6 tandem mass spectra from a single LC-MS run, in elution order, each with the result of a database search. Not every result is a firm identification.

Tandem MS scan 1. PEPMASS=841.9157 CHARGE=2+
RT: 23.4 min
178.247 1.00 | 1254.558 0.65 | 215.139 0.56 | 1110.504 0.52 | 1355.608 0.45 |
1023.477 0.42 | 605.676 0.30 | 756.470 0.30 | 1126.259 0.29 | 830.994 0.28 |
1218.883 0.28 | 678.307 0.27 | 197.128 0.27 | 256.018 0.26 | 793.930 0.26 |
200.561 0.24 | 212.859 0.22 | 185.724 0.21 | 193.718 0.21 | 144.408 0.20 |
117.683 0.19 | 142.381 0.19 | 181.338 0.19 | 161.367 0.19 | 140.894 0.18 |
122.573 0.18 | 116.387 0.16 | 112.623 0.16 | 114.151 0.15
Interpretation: LTLTGSSTASD[Dehydrated]DKYNK, outside chance or LTLTGSSTASDD[Dehydrated]KYNK, outside chance
The fragments leave the site open.
Interpreted peaks for the leading candidate: 197.128 b2-H2O, 215.139 b2, 678.307 y13^2, 1023.477 y9, 1110.504 y10, 1254.558 y12, 1355.608 y13

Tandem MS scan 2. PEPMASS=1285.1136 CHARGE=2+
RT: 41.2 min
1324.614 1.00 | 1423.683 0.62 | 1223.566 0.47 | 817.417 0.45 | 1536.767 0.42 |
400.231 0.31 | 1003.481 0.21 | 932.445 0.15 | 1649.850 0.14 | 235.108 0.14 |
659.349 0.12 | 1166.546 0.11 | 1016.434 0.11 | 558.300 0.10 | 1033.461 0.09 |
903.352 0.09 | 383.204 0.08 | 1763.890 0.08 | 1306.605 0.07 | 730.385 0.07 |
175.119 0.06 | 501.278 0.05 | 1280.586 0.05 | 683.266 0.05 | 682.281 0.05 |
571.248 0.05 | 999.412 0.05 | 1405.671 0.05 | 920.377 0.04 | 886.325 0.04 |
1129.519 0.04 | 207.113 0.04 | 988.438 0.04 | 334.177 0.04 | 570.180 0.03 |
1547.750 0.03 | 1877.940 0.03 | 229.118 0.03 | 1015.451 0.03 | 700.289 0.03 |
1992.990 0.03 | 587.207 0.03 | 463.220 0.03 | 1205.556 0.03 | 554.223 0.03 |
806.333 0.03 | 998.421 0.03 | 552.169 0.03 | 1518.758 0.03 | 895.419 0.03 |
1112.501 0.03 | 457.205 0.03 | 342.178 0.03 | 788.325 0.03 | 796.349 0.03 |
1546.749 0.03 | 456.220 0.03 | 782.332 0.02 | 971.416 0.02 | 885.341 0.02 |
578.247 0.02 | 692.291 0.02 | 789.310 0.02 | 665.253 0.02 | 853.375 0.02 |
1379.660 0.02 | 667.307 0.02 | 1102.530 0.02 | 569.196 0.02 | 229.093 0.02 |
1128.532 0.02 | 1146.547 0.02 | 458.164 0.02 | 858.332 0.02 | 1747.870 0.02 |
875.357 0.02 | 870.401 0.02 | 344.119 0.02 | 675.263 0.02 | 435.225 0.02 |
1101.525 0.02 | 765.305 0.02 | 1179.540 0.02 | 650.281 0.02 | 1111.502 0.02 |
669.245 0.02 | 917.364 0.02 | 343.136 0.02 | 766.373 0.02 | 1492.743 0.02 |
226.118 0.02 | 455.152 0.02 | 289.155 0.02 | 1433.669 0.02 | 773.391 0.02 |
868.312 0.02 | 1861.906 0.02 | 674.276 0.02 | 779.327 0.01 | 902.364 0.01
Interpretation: YAVEN[Deamidated]NNNLLVTGYADSATGTPQR, probable or YAVENN[Deamidated]NNLLVTGYADSATGTPQR, outside chance
The fragments leave the site open.
Interpreted peaks for the leading candidate: 175.119 y1, 207.113 a2, 226.118 internal PQ, 229.093 internal NN, 229.118 internal VE, 235.108 b2, 334.177 b3, 342.178 internal NNL, 343.136 internal NNN, 344.119 internal N[Deamidated]NN, 383.204 y3-NH3, 400.231 y3, 435.225 a4, 456.220 internal NNNL, 458.164 internal N[Deamidated]NNN, 463.220 b4, 501.278 y4, 558.300 y5, 578.247 b5, 659.349 y6, 674.276 b6-H2O, 675.263 b6-NH3, 692.291 b6, 730.385 y7, 788.325 b7-H2O, 789.310 b7-NH3, 806.333 b7, 817.417 y8, 902.364 b8-H2O, 903.352 b8-NH3, 920.377 b8, 932.445 y9, 1003.481 y10, 1015.451 b9-H2O, 1016.434 b9-NH3, 1033.461 b9, 1128.532 b10-H2O, 1129.519 b10-NH3, 1146.547 b10, 1166.546 y11, 1205.556 y12-H2O, 1223.566 y12, 1306.605 y13-H2O, 1324.614 y13, 1405.671 y14-H2O, 1423.683 y14, 1518.758 y15-H2O, 1536.767 y15, 1649.850 y16, 1763.890 y17, 1877.940 y18

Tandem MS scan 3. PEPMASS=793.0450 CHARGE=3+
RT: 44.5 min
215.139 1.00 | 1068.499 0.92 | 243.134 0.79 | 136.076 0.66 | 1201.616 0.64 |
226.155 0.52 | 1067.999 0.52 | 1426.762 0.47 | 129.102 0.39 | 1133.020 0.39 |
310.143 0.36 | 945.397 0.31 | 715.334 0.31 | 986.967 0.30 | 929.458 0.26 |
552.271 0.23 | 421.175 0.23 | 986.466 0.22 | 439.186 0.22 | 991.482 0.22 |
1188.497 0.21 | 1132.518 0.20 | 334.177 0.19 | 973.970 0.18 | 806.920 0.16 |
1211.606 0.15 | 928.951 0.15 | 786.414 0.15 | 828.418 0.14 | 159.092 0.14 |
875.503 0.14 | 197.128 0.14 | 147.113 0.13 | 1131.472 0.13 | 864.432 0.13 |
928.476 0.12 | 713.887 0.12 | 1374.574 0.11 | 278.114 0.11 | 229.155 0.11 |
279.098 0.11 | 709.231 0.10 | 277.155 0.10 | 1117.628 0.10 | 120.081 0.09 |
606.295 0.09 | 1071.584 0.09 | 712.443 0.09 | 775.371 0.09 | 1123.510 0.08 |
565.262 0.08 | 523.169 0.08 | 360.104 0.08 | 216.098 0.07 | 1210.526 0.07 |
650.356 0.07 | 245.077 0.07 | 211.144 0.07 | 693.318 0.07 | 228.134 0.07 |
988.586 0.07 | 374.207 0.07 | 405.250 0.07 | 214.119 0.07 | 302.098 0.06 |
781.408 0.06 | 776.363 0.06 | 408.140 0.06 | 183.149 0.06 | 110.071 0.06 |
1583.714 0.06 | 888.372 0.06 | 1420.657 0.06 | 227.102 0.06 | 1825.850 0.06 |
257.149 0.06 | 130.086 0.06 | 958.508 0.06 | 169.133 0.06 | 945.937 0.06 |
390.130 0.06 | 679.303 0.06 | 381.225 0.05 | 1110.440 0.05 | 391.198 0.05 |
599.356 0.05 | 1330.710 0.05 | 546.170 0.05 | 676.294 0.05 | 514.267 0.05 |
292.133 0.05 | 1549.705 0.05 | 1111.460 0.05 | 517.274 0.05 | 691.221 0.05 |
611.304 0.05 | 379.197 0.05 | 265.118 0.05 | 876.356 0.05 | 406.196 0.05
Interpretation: IEYDEDGEPKPIYLYLEM[Dioxidation]K, probable
Interpreted peaks: 129.102 y1-H2O, 130.086 y1-NH3, 136.076 imm Y, 147.113 y1, 183.149 internal PI-CO, 211.144 internal PI, 215.139 a2, 226.155 internal PK, 227.102 internal EP, 243.134 b2, 245.077 internal DE, 277.155 internal IY, 279.098 internal YD, 292.133 y2-H2O, 302.098 internal EDG, 310.143 y2, 360.104 internal DED, 374.207 internal PIY, 390.130 internal EYD-H2O, 406.196 b3, 408.140 internal EYD, 421.175 y3-H2O, 439.186 y3, 523.169 internal YDED, 552.271 y4, 599.356 internal PKPIY, 650.356 internal PIYLY, 712.443 internal PKPIYL, 713.887 y11^2, 715.334 y5, 806.920 y13^2, 828.418 y6, 864.432 y14^2, 928.951 y15^2, 929.458 y15^2 iso1, 986.466 y16^2, 986.967 y16^2 iso1, 991.482 y7, 1067.999 y17^2, 1068.499 y17^2 iso1, 1123.510 y18-H2O^2, 1132.518 y18^2, 1133.020 y18^2 iso1, 1201.616 y9, 1426.762 y11, 1549.705 b13, 1825.850 b15

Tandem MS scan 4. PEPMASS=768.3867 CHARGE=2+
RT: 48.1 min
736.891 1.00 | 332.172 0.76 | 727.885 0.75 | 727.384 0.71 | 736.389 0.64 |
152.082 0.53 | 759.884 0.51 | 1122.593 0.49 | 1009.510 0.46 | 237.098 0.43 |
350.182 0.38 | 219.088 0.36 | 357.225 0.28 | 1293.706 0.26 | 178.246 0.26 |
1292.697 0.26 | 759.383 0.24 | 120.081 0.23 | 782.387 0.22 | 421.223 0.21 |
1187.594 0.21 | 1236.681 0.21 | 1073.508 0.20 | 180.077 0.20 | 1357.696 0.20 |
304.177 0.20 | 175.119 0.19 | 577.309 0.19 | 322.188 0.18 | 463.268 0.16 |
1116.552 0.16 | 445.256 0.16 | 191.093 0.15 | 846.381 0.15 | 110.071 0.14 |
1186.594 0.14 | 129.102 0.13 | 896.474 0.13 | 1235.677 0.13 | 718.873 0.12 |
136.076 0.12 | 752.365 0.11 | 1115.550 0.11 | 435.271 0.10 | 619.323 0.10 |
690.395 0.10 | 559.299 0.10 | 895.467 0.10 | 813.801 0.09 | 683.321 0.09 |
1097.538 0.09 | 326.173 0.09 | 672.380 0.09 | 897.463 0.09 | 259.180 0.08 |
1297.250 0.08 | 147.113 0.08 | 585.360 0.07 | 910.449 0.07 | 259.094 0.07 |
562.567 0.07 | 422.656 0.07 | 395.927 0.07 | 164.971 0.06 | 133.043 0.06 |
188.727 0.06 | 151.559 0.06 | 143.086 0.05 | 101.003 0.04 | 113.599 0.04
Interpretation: [Acetyl]-HGIINLYFDVM[Oxidation]R, favoured
Interpreted peaks: 110.071 imm H, 120.081 imm F, 136.076 imm Y, 152.082 a1, 175.119 y1, 180.077 b1, 219.088 b2-H2O, 237.098 b2, 322.188 a3, 332.172 b3-H2O, 350.182 b3, 357.225 y3-CH4SO, 421.223 y3, 435.271 a4, 445.256 b4-H2O, 463.268 b4, 559.299 b5-H2O, 577.309 b5, 619.323 y5-CH4SO, 672.380 b6-H2O, 683.321 y5, 690.395 b6, 736.389 parent-CH4SO^2, 736.891 parent-CH4SO^2 iso1, 759.383 parent-H2O^2, 782.387 y6-CH4SO, 846.381 y6, 895.467 y7-CH4SO, 1009.510 y8-CH4SO, 1073.508 y8, 1097.538 b9-H2O, 1115.550 b9, 1122.593 y9-CH4SO, 1186.594 y9, 1235.677 y10-CH4SO, 1292.697 y11-CH4SO, 1293.706 y11-CH4SO iso1

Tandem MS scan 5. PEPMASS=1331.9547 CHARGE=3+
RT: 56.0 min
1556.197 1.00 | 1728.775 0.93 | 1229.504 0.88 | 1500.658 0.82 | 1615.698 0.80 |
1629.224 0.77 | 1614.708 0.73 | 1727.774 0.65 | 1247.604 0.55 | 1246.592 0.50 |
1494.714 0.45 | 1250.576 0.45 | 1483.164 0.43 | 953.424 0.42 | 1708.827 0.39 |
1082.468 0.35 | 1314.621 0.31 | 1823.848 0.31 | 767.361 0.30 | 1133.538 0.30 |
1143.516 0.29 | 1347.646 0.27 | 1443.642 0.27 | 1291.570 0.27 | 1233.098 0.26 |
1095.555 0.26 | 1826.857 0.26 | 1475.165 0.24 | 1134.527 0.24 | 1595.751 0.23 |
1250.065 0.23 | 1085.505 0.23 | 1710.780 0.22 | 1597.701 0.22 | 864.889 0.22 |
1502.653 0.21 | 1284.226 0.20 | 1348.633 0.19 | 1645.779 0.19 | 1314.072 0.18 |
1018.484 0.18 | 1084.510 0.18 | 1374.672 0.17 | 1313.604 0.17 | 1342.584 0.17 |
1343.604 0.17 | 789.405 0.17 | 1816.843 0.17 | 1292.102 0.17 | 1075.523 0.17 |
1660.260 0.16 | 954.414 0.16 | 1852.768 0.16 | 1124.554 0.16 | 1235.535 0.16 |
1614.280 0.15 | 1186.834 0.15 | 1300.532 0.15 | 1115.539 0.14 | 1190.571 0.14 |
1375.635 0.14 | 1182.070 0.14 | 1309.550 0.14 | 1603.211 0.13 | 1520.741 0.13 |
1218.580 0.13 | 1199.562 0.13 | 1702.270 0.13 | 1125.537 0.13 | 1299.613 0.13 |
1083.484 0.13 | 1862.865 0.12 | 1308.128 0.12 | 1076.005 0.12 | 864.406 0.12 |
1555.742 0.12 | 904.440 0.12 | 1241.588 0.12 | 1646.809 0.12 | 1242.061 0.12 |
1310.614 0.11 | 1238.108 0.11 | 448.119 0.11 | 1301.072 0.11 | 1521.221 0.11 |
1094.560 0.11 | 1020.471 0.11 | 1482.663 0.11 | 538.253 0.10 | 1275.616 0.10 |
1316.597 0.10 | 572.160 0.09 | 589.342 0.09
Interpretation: DGKFEVLNDDITFTIDGN[Deamidated]TAVLNGTIM[Oxidation]EGETQEDFK, uncertain or DGKFEVLNDDITFTIDGNTAVLN[Deamidated]GTIM[Oxidation]EGETQEDFK, uncertain
The fragments leave the site open.
Interpreted peaks for the leading candidate: 538.253 y4, 767.361 y6, 789.405 b7, 864.406 y15^2, 953.424 y8, 1018.484 b9, 1076.005 b20-NH3^2, 1082.468 y9, 1084.510 b20^2, 1125.537 b21-NH3^2, 1143.516 y21^2, 1182.070 b22-NH3^2, 1190.571 b22^2, 1218.580 y23-CH4SO^2, 1229.504 y10, 1241.588 y23-H2O^2, 1242.061 y23-NH3^2, 1246.592 b11, 1247.604 b23^2, 1250.576 y23^2, 1310.614 parent-CH4SO^3, 1342.584 y11, 1347.646 b12, 1374.672 b26-NH3^2, 1443.642 y12, 1482.663 y13-H2O, 1494.714 b13, 1500.658 y13, 1521.221 b28^2, 1595.751 b14, 1603.211 y29^2, 1614.280 b30^2, 1614.708 y14, 1615.698 y14 iso1, 1708.827 b15, 1710.780 y15-NH3, 1727.774 y15, 1728.775 y15 iso1, 1823.848 b16, 1826.857 y16, 1862.865 b17-H2O

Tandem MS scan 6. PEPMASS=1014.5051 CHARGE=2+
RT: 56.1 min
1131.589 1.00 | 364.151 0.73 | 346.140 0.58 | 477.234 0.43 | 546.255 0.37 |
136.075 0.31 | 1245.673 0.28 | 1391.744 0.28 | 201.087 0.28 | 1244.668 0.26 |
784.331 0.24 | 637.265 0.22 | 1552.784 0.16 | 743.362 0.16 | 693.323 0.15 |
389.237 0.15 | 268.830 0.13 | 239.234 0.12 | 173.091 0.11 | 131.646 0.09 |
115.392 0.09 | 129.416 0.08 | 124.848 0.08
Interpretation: [Delta:H(2)C(2)]-SSYLC[Carbamidomethyl]FLPTTSNELLEK, uncertain
Interpreted peaks: 136.075 imm Y, 173.091 a2, 201.087 b2, 346.140 b3-H2O, 364.151 b3, 389.237 y3, 477.234 b4, 637.265 b5, 784.331 b6, 1131.589 y10, 1244.668 y11, 1245.673 y11 iso1, 1391.744 y12

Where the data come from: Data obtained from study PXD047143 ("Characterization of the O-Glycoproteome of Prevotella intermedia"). The biological material was derived from Prevotella intermedia ATCC 25611 = DSM 20706. The sample: strain: ATCC 25611. The proteins were cleaved with trypsin. Data acquired on Orbitrap Fusion Lumos.